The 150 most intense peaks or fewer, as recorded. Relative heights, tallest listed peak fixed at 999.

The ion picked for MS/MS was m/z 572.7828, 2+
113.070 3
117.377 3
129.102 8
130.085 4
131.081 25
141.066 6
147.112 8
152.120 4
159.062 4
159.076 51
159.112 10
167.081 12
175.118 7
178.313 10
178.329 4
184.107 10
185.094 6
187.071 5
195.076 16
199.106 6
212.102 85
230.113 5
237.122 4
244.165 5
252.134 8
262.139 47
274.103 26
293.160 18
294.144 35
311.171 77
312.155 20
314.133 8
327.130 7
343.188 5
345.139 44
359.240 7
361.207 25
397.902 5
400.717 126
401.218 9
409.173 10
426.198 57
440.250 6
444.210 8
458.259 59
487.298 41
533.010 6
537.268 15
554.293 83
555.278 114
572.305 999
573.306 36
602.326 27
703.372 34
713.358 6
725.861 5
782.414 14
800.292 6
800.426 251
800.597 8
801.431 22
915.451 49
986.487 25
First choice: ASADPTDGAALR - high
Mods: none | Precursor mass error: -0.8 ppm | Share of listed intensity explained: 34% | Backbone bonds with an ion: 9 of 11 | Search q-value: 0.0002 | Order not fixed by the main ion series: G8-A9, A10-L11
What each peak is:
a2 131.081
b2-18 141.066
b2 159.076
y1 175.118
internal AD 187.071
internal PT 199.106
b3-18 212.102
b3 230.113
internal SAD 274.103
internal DPT 314.133
b4-18 327.130
y7-18^2+ 343.188
b4 345.139
y3 359.240
y8^2+ 400.717
y8^2+ isotope 401.218
y5 487.298
y11^2+ 537.268
y6 602.326
y7 703.372
y8-18 782.414
y8 800.426
y8 isotope 801.431
y9 915.451
y10 986.487

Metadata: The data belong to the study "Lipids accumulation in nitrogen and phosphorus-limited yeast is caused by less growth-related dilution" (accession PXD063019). Species in the dataset: Yarrowia lipolytica and Rhodotorula toruloides. Experimental condition: strain: IFO0880; material: cells; method: label-free data-dependent acquisition, Orbitrap Fusion Lumos. The proteins had been digested by trypsin. Note that fragmentation was by HCD.